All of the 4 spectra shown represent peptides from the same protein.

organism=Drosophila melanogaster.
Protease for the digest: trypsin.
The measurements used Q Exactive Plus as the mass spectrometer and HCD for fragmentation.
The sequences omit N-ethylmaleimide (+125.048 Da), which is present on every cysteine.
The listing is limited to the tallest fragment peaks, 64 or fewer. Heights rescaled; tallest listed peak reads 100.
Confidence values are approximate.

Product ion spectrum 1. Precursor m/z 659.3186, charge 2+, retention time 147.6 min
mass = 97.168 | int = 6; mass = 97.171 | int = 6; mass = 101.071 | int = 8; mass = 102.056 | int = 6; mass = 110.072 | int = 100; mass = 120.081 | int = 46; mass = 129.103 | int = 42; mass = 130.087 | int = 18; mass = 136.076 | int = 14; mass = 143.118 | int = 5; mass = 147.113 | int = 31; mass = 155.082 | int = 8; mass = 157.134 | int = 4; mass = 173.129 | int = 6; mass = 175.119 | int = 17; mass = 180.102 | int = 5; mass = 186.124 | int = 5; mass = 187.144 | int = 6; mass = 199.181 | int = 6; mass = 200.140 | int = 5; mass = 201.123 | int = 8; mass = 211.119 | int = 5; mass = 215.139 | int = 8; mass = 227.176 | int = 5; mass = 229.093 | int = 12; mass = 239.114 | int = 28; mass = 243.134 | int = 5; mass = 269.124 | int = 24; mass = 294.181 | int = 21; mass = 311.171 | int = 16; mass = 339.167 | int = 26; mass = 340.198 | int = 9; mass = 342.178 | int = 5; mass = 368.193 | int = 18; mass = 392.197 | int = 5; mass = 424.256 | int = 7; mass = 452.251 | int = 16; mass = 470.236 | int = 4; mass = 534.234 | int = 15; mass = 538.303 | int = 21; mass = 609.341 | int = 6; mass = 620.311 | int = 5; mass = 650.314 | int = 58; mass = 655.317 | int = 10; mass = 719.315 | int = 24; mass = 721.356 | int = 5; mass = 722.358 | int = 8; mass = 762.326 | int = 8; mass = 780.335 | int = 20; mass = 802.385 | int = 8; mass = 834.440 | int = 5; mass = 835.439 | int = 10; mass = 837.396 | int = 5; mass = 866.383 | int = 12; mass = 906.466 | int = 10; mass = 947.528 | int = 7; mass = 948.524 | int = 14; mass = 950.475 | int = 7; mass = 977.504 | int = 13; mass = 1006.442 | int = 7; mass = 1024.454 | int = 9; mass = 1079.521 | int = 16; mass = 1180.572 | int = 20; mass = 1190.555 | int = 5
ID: HTELCAPFFK (almost certain)
Interpreted peaks:
mass = 97.168 | int = 6 | id = unknown; mass = 97.171 | int = 6 | id = unknown; mass = 101.071 | int = 8 | id = unknown; mass = 102.056 | int = 6 | id = E immonium; mass = 110.072 | int = 100 | id = H immonium; mass = 120.081 | int = 46 | id = F immonium; mass = 129.103 | int = 42 | id = y_1-H2O; mass = 130.087 | int = 18 | id = y_1-NH3; mass = 136.076 | int = 14 | id = unknown; mass = 143.118 | int = 5 | id = unknown; mass = 147.113 | int = 31 | id = y_1; mass = 155.082 | int = 8 | id = unknown; mass = 157.134 | int = 4 | id = unknown; mass = 173.129 | int = 6 | id = unknown; mass = 175.119 | int = 17 | id = unknown; mass = 180.102 | int = 5 | id = unknown; mass = 186.124 | int = 5 | id = unknown; mass = 187.144 | int = 6 | id = unknown; mass = 199.181 | int = 6 | id = unknown; mass = 200.140 | int = 5 | id = unknown; mass = 201.123 | int = 8 | id = unknown; mass = 211.119 | int = 5 | id = a_2; mass = 215.139 | int = 8 | id = internal EL-CO; mass = 227.176 | int = 5 | id = unknown; mass = 229.093 | int = 12 | id = unknown; mass = 239.114 | int = 28 | id = b_2; mass = 243.134 | int = 5 | id = internal EL; mass = 269.124 | int = 24 | id = unknown; mass = 294.181 | int = 21 | id = y_2; mass = 311.171 | int = 16 | id = unknown; mass = 339.167 | int = 26 | id = unknown; mass = 340.198 | int = 9 | id = unknown; mass = 342.178 | int = 5 | id = unknown; mass = 368.193 | int = 18 | id = unknown; mass = 392.197 | int = 5 | id = internal PFF; mass = 424.256 | int = 7 | id = unknown; mass = 452.251 | int = 16 | id = unknown; mass = 470.236 | int = 4 | id = unknown; mass = 534.234 | int = 15 | id = unknown; mass = 538.303 | int = 21 | id = y_4; mass = 609.341 | int = 6 | id = y_5; mass = 620.311 | int = 5 | id = unknown; mass = 650.314 | int = 58 | id = parent-H2O(2+); mass = 655.317 | int = 10 | id = unknown; mass = 719.315 | int = 24 | id = unknown; mass = 721.356 | int = 5 | id = unknown; mass = 722.358 | int = 8 | id = unknown; mass = 762.326 | int = 8 | id = b_6-H2O; mass = 780.335 | int = 20 | id = b_6; mass = 802.385 | int = 8 | id = unknown; mass = 834.440 | int = 5 | id = unknown; mass = 835.439 | int = 10 | id = unknown; mass = 837.396 | int = 5 | id = y_6; mass = 866.383 | int = 12 | id = unknown; mass = 906.466 | int = 10 | id = unknown; mass = 947.528 | int = 7 | id = unknown; mass = 948.524 | int = 14 | id = unknown; mass = 950.475 | int = 7 | id = y_7; mass = 977.504 | int = 13 | id = unknown; mass = 1006.442 | int = 7 | id = b_8-H2O; mass = 1024.454 | int = 9 | id = b_8; mass = 1079.521 | int = 16 | id = y_8; mass = 1180.572 | int = 20 | id = y_9; mass = 1190.555 | int = 5 | id = unknown
Likely also present: NNLAGAEDLFVR/2 at m/z 659.84, with 175.119 is y_1, 229.093 is b_2, 342.178 is b_3, 470.236 is b_5, 906.466 is y_8, 977.504 is y_9

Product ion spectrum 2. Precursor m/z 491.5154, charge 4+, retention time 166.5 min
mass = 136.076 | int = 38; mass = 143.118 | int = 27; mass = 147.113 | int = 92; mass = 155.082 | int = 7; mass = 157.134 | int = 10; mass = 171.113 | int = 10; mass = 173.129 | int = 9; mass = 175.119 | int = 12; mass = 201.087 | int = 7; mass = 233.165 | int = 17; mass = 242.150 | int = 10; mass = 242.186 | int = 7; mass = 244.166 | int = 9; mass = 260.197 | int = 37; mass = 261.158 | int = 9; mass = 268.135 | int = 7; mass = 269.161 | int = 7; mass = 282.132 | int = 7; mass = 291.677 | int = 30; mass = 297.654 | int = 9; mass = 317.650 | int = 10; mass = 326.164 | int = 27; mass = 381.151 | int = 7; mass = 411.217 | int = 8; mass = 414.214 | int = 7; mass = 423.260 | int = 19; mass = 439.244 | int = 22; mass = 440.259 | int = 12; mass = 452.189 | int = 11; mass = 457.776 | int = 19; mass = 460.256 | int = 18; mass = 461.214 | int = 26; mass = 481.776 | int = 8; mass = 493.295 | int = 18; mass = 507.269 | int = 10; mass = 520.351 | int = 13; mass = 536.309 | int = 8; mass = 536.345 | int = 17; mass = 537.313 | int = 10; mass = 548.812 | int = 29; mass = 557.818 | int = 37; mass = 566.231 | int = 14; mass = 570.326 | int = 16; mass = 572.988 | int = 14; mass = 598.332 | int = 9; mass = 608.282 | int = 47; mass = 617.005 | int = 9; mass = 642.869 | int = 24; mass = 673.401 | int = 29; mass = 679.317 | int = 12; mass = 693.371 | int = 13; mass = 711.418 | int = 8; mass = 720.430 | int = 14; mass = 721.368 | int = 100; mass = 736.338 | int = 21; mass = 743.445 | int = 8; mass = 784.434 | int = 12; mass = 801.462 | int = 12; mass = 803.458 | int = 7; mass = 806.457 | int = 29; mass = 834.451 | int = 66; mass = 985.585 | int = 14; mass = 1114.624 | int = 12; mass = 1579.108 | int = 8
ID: GGDQHALGIEALQHLYLK (almost certain)
Interpreted peaks:
mass = 136.076 | int = 38 | id = Y immonium; mass = 143.118 | int = 27 | id = unknown; mass = 147.113 | int = 92 | id = y_1; mass = 155.082 | int = 7 | id = unknown; mass = 157.134 | int = 10 | id = unknown; mass = 171.113 | int = 10 | id = unknown; mass = 173.129 | int = 9 | id = unknown; mass = 175.119 | int = 12 | id = unknown; mass = 201.087 | int = 7 | id = unknown; mass = 233.165 | int = 17 | id = unknown; mass = 242.150 | int = 10 | id = internal ALG; mass = 242.186 | int = 7 | id = y_2-H2O; mass = 244.166 | int = 9 | id = unknown; mass = 260.197 | int = 37 | id = y_2; mass = 261.158 | int = 9 | id = unknown; mass = 268.135 | int = 7 | id = unknown; mass = 269.161 | int = 7 | id = unknown; mass = 282.132 | int = 7 | id = unknown; mass = 291.677 | int = 30 | id = unknown; mass = 297.654 | int = 9 | id = unknown; mass = 317.650 | int = 10 | id = unknown; mass = 326.164 | int = 27 | id = unknown; mass = 381.151 | int = 7 | id = internal DQH; mass = 411.217 | int = 8 | id = unknown; mass = 414.214 | int = 7 | id = internal HLY; mass = 423.260 | int = 19 | id = y_3; mass = 439.244 | int = 22 | id = unknown; mass = 440.259 | int = 12 | id = unknown; mass = 452.189 | int = 11 | id = internal DQHA; mass = 457.776 | int = 19 | id = y_7(2+); mass = 460.256 | int = 18 | id = unknown; mass = 461.214 | int = 26 | id = unknown; mass = 481.776 | int = 8 | id = unknown; mass = 493.295 | int = 18 | id = y_8(2+); mass = 507.269 | int = 10 | id = unknown; mass = 520.351 | int = 13 | id = unknown; mass = 536.309 | int = 8 | id = unknown; mass = 536.345 | int = 17 | id = y_4; mass = 537.313 | int = 10 | id = unknown; mass = 548.812 | int = 29 | id = y_9-H2O(2+); mass = 557.818 | int = 37 | id = y_9(2+); mass = 566.231 | int = 14 | id = b_6; mass = 570.326 | int = 16 | id = unknown; mass = 572.988 | int = 14 | id = unknown; mass = 598.332 | int = 9 | id = unknown; mass = 608.282 | int = 47 | id = unknown; mass = 617.005 | int = 9 | id = y_16(3+); mass = 642.869 | int = 24 | id = y_11(2+); mass = 673.401 | int = 29 | id = y_5; mass = 679.317 | int = 12 | id = b_7; mass = 693.371 | int = 13 | id = unknown; mass = 711.418 | int = 8 | id = unknown; mass = 720.430 | int = 14 | id = unknown; mass = 721.368 | int = 100 | id = unknown; mass = 736.338 | int = 21 | id = b_8; mass = 743.445 | int = 8 | id = unknown; mass = 784.434 | int = 12 | id = y_6-NH3; mass = 801.462 | int = 12 | id = y_6; mass = 803.458 | int = 7 | id = y_14(2+); mass = 806.457 | int = 29 | id = unknown; mass = 834.451 | int = 66 | id = unknown; mass = 985.585 | int = 14 | id = y_8; mass = 1114.624 | int = 12 | id = y_9; mass = 1579.108 | int = 8 | id = unknown

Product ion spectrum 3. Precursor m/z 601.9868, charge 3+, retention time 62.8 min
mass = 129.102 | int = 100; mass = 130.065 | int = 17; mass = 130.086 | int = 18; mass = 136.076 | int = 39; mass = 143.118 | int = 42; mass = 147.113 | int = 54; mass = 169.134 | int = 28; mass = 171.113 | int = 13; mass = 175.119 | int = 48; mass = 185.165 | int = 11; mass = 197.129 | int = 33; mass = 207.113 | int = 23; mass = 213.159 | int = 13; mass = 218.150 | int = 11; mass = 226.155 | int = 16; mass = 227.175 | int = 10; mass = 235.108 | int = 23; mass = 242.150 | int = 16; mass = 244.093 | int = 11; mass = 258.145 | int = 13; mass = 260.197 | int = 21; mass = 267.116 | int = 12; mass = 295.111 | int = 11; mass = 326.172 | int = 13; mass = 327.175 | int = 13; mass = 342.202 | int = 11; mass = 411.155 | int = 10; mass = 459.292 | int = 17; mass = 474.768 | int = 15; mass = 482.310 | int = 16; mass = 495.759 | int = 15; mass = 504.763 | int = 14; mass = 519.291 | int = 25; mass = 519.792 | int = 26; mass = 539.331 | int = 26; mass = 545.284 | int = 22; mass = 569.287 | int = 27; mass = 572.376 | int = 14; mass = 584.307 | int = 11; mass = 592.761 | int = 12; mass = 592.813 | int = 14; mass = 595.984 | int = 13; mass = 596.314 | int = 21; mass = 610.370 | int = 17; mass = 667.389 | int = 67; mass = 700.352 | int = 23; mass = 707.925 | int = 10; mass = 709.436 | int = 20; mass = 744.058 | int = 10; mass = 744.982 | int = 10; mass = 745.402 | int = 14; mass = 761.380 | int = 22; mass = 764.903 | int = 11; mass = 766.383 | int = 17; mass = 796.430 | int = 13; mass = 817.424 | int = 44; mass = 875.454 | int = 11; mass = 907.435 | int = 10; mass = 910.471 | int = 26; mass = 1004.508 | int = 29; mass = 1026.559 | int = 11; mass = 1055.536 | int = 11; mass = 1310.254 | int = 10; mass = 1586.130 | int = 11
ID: GIGSHSNLKNEGAGPPLR (almost certain)
Interpreted peaks:
mass = 129.102 | int = 100 | id = unknown; mass = 130.065 | int = 17 | id = unknown; mass = 130.086 | int = 18 | id = unknown; mass = 136.076 | int = 39 | id = unknown; mass = 143.118 | int = 42 | id = a_2; mass = 147.113 | int = 54 | id = unknown; mass = 169.134 | int = 28 | id = unknown; mass = 171.113 | int = 13 | id = b_2; mass = 175.119 | int = 48 | id = y_1; mass = 185.165 | int = 11 | id = unknown; mass = 197.129 | int = 33 | id = unknown; mass = 207.113 | int = 23 | id = unknown; mass = 213.159 | int = 13 | id = unknown; mass = 218.150 | int = 11 | id = unknown; mass = 226.155 | int = 16 | id = unknown; mass = 227.175 | int = 10 | id = unknown; mass = 235.108 | int = 23 | id = unknown; mass = 242.150 | int = 16 | id = unknown; mass = 244.093 | int = 11 | id = unknown; mass = 258.145 | int = 13 | id = internal IGS; mass = 260.197 | int = 21 | id = unknown; mass = 267.116 | int = 12 | id = unknown; mass = 295.111 | int = 11 | id = unknown; mass = 326.172 | int = 13 | id = unknown; mass = 327.175 | int = 13 | id = unknown; mass = 342.202 | int = 11 | id = unknown; mass = 411.155 | int = 10 | id = unknown; mass = 459.292 | int = 17 | id = unknown; mass = 474.768 | int = 15 | id = unknown; mass = 482.310 | int = 16 | id = y_4; mass = 495.759 | int = 15 | id = b_10-H2O(2+); mass = 504.763 | int = 14 | id = b_10(2+); mass = 519.291 | int = 25 | id = unknown; mass = 519.792 | int = 26 | id = y_10(2+); mass = 539.331 | int = 26 | id = y_5; mass = 545.284 | int = 22 | id = y_16(3+); mass = 569.287 | int = 27 | id = b_11(2+); mass = 572.376 | int = 14 | id = unknown; mass = 584.307 | int = 11 | id = unknown; mass = 592.761 | int = 12 | id = unknown; mass = 592.813 | int = 14 | id = unknown; mass = 595.984 | int = 13 | id = parent-H2O(3+); mass = 596.314 | int = 21 | id = parent-NH3(3+); mass = 610.370 | int = 17 | id = y_6; mass = 667.389 | int = 67 | id = y_7; mass = 700.352 | int = 23 | id = unknown; mass = 707.925 | int = 10 | id = unknown; mass = 709.436 | int = 20 | id = unknown; mass = 744.058 | int = 10 | id = unknown; mass = 744.982 | int = 10 | id = unknown; mass = 745.402 | int = 14 | id = y_14(2+); mass = 761.380 | int = 22 | id = unknown; mass = 764.903 | int = 11 | id = unknown; mass = 766.383 | int = 17 | id = b_8; mass = 796.430 | int = 13 | id = y_8; mass = 817.424 | int = 44 | id = y_16(2+); mass = 875.454 | int = 11 | id = unknown; mass = 907.435 | int = 10 | id = unknown; mass = 910.471 | int = 26 | id = y_9; mass = 1004.508 | int = 29 | id = unknown; mass = 1026.559 | int = 11 | id = unknown; mass = 1055.536 | int = 11 | id = unknown; mass = 1310.254 | int = 10 | id = unknown; mass = 1586.130 | int = 11 | id = unknown

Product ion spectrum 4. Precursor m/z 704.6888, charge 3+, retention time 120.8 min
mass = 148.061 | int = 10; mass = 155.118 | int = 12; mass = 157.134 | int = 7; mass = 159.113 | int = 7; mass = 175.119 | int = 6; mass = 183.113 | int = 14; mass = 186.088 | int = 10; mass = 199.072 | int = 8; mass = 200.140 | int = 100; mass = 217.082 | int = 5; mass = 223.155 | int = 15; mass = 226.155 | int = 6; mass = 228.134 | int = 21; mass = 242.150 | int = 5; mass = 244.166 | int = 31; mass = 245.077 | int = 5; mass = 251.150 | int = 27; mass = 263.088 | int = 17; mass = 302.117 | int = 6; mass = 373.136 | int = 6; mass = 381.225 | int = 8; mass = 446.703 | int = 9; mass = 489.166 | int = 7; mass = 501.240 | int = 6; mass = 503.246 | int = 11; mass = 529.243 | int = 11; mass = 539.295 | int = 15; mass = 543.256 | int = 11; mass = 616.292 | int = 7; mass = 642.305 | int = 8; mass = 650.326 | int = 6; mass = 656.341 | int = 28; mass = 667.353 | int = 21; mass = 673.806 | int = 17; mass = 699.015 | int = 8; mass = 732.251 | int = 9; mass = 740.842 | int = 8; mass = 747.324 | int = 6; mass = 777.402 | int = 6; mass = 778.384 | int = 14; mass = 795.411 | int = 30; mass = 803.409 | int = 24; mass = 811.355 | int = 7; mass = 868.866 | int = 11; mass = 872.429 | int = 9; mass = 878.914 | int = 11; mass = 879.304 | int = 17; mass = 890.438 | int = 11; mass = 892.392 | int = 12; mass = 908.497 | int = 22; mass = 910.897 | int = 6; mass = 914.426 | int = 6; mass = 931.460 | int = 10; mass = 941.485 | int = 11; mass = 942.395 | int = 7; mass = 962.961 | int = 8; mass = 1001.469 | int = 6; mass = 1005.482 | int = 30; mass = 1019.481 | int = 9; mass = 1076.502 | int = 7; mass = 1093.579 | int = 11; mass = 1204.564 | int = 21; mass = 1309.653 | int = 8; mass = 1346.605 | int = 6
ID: HLYEIFSEGQLQQSAHPK (almost certain)
Interpreted peaks:
mass = 148.061 | int = 10 | id = unknown; mass = 155.118 | int = 12 | id = unknown; mass = 157.134 | int = 7 | id = unknown; mass = 159.113 | int = 7 | id = unknown; mass = 175.119 | int = 6 | id = unknown; mass = 183.113 | int = 14 | id = unknown; mass = 186.088 | int = 10 | id = internal GQ; mass = 199.072 | int = 8 | id = internal SE-H2O; mass = 200.140 | int = 100 | id = unknown; mass = 217.082 | int = 5 | id = internal SE; mass = 223.155 | int = 15 | id = a_2; mass = 226.155 | int = 6 | id = y_2-H2O; mass = 228.134 | int = 21 | id = unknown; mass = 242.150 | int = 5 | id = internal QL; mass = 244.166 | int = 31 | id = y_2; mass = 245.077 | int = 5 | id = unknown; mass = 251.150 | int = 27 | id = b_2; mass = 263.088 | int = 17 | id = unknown; mass = 302.117 | int = 6 | id = unknown; mass = 373.136 | int = 6 | id = unknown; mass = 381.225 | int = 8 | id = y_3; mass = 446.703 | int = 9 | id = unknown; mass = 489.166 | int = 7 | id = unknown; mass = 501.240 | int = 6 | id = b_8-H2O(2+); mass = 503.246 | int = 11 | id = unknown; mass = 529.243 | int = 11 | id = unknown; mass = 539.295 | int = 15 | id = y_5; mass = 543.256 | int = 11 | id = b_4; mass = 616.292 | int = 7 | id = unknown; mass = 642.305 | int = 8 | id = unknown; mass = 650.326 | int = 6 | id = y_6-NH3; mass = 656.341 | int = 28 | id = b_5; mass = 667.353 | int = 21 | id = y_6; mass = 673.806 | int = 17 | id = unknown; mass = 699.015 | int = 8 | id = parent-NH3(3+); mass = 732.251 | int = 9 | id = unknown; mass = 740.842 | int = 8 | id = unknown; mass = 747.324 | int = 6 | id = unknown; mass = 777.402 | int = 6 | id = y_7-H2O; mass = 778.384 | int = 14 | id = y_7-NH3; mass = 795.411 | int = 30 | id = y_7; mass = 803.409 | int = 24 | id = b_6; mass = 811.355 | int = 7 | id = unknown; mass = 868.866 | int = 11 | id = unknown; mass = 872.429 | int = 9 | id = b_7-H2O; mass = 878.914 | int = 11 | id = unknown; mass = 879.304 | int = 17 | id = unknown; mass = 890.438 | int = 11 | id = b_7; mass = 892.392 | int = 12 | id = unknown; mass = 908.497 | int = 22 | id = y_8; mass = 910.897 | int = 6 | id = unknown; mass = 914.426 | int = 6 | id = unknown; mass = 931.460 | int = 10 | id = y_16(2+); mass = 941.485 | int = 11 | id = unknown; mass = 942.395 | int = 7 | id = unknown; mass = 962.961 | int = 8 | id = unknown; mass = 1001.469 | int = 6 | id = b_8-H2O; mass = 1005.482 | int = 30 | id = unknown; mass = 1019.481 | int = 9 | id = b_8; mass = 1076.502 | int = 7 | id = b_9; mass = 1093.579 | int = 11 | id = y_10; mass = 1204.564 | int = 21 | id = b_10; mass = 1309.653 | int = 8 | id = y_12; mass = 1346.605 | int = 6 | id = unknown

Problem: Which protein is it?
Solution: Ubiquitin carboxyl-terminal hydrolase puf (puf, Q9VC56).